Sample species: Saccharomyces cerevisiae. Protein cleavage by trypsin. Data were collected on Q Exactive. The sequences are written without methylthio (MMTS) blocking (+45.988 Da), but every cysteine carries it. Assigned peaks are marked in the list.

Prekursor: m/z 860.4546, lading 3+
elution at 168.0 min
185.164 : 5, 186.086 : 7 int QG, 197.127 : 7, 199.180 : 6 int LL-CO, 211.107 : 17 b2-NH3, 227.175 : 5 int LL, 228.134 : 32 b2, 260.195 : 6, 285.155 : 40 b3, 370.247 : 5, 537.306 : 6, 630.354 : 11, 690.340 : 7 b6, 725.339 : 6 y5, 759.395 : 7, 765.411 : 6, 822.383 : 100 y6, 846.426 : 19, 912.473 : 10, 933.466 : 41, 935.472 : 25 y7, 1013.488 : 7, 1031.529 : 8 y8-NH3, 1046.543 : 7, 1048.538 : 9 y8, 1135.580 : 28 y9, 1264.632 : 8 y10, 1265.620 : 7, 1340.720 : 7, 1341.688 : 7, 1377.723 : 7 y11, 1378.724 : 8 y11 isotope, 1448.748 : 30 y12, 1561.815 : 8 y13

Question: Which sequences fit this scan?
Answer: VQGIYEISQIALESLLPYYHSR - 99%

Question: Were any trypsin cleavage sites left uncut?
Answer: No missed cleavages.